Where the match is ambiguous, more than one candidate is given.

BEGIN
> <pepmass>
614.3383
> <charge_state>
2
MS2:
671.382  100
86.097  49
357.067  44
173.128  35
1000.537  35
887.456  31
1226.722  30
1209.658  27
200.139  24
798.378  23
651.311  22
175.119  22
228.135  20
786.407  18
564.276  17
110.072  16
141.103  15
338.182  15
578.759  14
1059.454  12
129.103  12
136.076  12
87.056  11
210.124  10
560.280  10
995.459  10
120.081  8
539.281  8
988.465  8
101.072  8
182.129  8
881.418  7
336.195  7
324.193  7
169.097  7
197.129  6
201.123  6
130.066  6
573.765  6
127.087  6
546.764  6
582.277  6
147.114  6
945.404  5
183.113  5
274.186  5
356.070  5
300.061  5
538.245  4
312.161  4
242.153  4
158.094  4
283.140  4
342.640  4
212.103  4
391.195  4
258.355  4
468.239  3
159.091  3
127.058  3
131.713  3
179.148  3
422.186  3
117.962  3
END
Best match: QVLTDPTVQAR (near certain)
Precursor error: +0.1 ppm | Share of listed intensity explained: 47% | Backbone bonds with an ion: 5 of 10 | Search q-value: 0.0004 | From protein: Thiol:disulfide interchange protein DsbD 1 (dsbD1, Q9HUW5) | Residues: 513-523 | Taxon: Pseudomonas aeruginosa | Precursor neutral mass: 1226.662 Da | Residues the ladder does not order: Q1-V2, P6-A10
Ion assignments: y6 at 671.382, imm L/I at 86.097, int(TV-CO) at 173.128, y9 at 1000.537, y8 at 887.456, a2 at 200.139, y1 at 175.119, b2 at 228.135, y7 at 786.407, b2-H2O at 210.124, b5-H2O at 539.281, a1 at 101.072, y6++ at 336.195, b3-NH3 at 324.193, int(TV) at 201.123, int(TV-H2O) at 183.113, y1-NH3 at 158.094

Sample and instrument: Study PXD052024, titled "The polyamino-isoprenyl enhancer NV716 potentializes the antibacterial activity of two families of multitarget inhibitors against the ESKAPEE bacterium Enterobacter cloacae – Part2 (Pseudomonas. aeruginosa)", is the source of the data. Sample: Pseudomonas aeruginosa BWHPSA046. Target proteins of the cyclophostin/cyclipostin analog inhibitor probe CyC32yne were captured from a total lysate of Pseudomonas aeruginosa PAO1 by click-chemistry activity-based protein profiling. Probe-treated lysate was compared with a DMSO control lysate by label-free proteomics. Sample details: strain: PAO1; material: total cell lysate; extract: streptavidin enrichment of desthiobiotin-clicked proteins. For digestion, trypsin was used. Recorded on Q Exactive Plus. Where isotope peaks gave a fragment's charge, it was converted to its singly charged m/z.